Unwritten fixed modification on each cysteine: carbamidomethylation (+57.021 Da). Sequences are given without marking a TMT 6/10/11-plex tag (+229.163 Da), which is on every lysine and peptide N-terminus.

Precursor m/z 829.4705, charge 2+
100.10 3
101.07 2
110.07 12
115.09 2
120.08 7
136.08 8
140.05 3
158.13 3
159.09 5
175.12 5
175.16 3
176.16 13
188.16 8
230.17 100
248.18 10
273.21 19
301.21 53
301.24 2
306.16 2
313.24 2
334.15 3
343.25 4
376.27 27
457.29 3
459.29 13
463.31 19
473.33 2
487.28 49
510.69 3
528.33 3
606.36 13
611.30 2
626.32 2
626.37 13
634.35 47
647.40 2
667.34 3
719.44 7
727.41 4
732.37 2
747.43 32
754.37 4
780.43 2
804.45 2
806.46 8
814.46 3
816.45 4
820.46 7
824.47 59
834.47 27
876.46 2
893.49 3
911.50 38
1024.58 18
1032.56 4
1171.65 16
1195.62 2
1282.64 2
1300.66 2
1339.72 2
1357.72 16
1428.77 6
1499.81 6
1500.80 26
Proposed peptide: AWFLSPTYSK
Match confidence: 99%
Error: -1.0 ppm; Bonds covered: 9 of 9; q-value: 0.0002; Source protein: Uncharacterized protein (NEMVEDRAFT_v1g198667, A7RL30); Taxon: Nematostella vectensis; Observed mass: 1656.926 Da; Residues whose order the peaks leave open: none
Peak annotations:
230.17  tag ion
824.47  y5
301.21  b1
487.28  b2
634.35  b3
911.50  y6
747.43  b4
834.47  b5
376.27  y1
273.21  a1
463.31  y2
1024.58  y7
1171.65  y8
1357.72  y9
626.37  y3
459.29  a2
606.36  a3
136.08  immonium Y
806.46  y5-H2O
820.46  parent-H2O^2+
120.08  immonium F
719.44  a4
159.09  immonium W
727.41  y4
1032.56  b7
816.45  b5-H2O
334.15  int WF
893.49  y6-H2O
1195.62  b8
1339.72  y9-H2O
306.16  int WF-CO

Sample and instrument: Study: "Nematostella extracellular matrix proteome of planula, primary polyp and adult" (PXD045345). The sample under study is from Nematostella vectensis. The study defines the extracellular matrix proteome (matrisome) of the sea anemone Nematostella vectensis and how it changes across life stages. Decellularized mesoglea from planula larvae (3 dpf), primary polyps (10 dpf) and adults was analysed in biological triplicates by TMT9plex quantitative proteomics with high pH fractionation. Sample conditions: material: decellularized mesoglea (extracellular matrix). Peptides were generated by digestion with trypsin. Instrument of acquisition: Q Exactive.